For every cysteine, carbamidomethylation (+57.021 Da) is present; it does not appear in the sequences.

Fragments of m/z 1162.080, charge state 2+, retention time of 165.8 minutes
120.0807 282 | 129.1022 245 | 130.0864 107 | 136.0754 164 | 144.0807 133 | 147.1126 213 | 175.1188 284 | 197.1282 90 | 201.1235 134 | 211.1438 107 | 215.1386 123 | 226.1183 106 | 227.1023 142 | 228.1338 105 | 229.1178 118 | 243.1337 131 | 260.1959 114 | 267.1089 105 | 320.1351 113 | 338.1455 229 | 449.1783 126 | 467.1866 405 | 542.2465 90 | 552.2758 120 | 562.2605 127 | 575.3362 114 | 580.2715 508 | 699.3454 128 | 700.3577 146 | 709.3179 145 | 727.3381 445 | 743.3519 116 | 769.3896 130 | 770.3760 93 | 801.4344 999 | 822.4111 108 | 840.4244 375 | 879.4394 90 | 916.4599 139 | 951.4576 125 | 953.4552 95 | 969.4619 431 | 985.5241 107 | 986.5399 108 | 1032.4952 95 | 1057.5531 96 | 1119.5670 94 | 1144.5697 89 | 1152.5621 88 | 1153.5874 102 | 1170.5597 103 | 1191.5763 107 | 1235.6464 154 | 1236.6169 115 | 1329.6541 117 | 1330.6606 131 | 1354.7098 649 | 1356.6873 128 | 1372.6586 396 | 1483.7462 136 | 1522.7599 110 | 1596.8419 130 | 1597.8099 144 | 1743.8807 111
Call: EAHQ[+0.9840]LFLEPEVLDPESVELK
P(correct): 99%
Molecular formula: C105H163N23O36 | Monoisotopic mass: 2322.1631 Da | Matched intensity: 66% | From protein: Flap endonuclease 1 (FEN1, P39748) | Location: 278-297 | Species: Homo sapiens | Precursor neutral mass: 2322.145 Da
Fragment annotation: 147.11 y(1) | 260.20 y(2) | 575.34 y(5) | 801.43 y(7) | 916.46 y(8) | 1354.71 y(12) | 1483.75 y(13) | 1596.84 y(14) | 1743.88 y(15) | 338.15 b(3) | 467.19 b(4) | 580.27 b(5) | 727.34 b(6) | 840.42 b(7) | 969.46 b(8) | 1032.50 b(18)^2+ | 129.10 y(1)-H2O | 130.09 y(1)-NH3 | 320.14 b(3)-H2O | 449.18 b(4)-H2O | 562.26 b(5)-H2O | 822.41 b(7)-H2O | 951.46 b(8)-H2O | 552.28 a(5) | 699.35 a(6) | 1153.59 precursor-NH3^2+ | 201.12 int EV-CO | 215.14 int Q[+0.9840]L-CO | 227.10 int EP | 229.12 int EV | 243.13 int Q[+0.9840]L | 267.11 int HQ[+0.9840] | 542.25 int PESVE | 120.08 imm(F)

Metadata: The analysed material came from Homo sapiens. Experimental condition: run type: fraction series; strain: HEK293; material: cells; dose: 250 µg peptide; fraction: 02. Proteins were proteolysed with trypsin. Peptide fragmentation: HCD.